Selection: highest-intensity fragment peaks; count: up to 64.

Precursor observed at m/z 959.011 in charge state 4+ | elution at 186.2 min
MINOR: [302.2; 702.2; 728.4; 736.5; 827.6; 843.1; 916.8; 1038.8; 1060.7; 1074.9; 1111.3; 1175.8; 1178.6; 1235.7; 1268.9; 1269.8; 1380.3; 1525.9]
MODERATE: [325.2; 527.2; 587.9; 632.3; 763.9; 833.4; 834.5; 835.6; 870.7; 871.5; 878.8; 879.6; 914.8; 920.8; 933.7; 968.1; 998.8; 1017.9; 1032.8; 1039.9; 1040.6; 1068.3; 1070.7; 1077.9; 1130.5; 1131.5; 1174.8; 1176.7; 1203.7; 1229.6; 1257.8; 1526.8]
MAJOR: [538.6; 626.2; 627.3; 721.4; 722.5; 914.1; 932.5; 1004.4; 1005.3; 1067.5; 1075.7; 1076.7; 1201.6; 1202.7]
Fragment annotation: b2 302.2, b4 527.2, y8²⁺ 538.6, y9²⁺ 587.9, b5 626.2, b5 isotope 627.3, y4 721.4, y4 isotope 722.5, b7-H2O 833.4, y5 834.5, y16²⁺ 870.7, b17²⁺ 914.1, y19²⁺ 1004.4, y20²⁺ 1039.9, y8 1075.7, y8 isotope 1076.7, b22²⁺ 1131.5, y9 1174.8, y9 isotope 1175.8, a11 1229.6, b11 1257.8
Leading candidate: (ac)-MQPQVPQFGAMPQMAAAPVAAPVAGAVVPGSLPTFK(tmt) - highly likely
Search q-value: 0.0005
From protein: GTP-binding nuclear protein (PAPYR_169, A0ABQ8UYU6)
Residues: 1-36
Organism: Paratrimastix pyriformis

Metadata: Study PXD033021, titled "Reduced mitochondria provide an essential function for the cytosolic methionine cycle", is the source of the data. Organism(s): Paratrimastix pyriformis. Recorded for this sample: material: cells; tmt channels: differential centrifugation subcellular fractions (LOPIT). The proteins had been digested by trypsin. Fragment spectra were generated by CID and measured on Orbitrap Fusion. The fragment scans are low resolution (about ±0.5 m/z).